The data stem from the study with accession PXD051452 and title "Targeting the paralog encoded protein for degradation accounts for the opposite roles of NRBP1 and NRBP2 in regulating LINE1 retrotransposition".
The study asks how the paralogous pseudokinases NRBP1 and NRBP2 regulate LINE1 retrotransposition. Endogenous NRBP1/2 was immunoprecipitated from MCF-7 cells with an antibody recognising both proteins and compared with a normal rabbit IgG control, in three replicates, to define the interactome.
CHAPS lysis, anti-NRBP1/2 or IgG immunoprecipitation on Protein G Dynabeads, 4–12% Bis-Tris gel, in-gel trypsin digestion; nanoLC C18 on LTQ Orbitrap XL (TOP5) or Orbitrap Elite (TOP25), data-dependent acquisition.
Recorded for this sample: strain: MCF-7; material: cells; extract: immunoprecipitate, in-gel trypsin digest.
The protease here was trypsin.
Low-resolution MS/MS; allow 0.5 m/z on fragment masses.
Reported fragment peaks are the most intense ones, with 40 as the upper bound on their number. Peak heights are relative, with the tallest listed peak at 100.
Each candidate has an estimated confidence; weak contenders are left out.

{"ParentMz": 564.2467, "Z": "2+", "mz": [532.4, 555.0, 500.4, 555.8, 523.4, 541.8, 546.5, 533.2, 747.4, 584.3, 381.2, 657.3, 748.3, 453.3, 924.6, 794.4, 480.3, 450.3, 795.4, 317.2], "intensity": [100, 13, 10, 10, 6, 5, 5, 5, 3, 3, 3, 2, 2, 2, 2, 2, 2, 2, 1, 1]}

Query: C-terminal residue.
K (lysine).

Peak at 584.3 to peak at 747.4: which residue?
With a residue mass of 163.1, tyrosine (Y) matches the gap of 163.1.

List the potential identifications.
GM[Oxidation]EHLYSM[Oxidation]K
Conf.: 0.99

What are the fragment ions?
555.0 is prec-H2O++ | 747.4 is b6 | 584.3 is b5 | 381.2 is y3 | 657.3 is y5 | 794.4 is y6

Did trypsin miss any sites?
No missed sites.

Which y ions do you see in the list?
y3, y5 and y6.

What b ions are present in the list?
b5 and b6.

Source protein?
Estrogen receptor (ESR1, P03372), residues 521 to 529.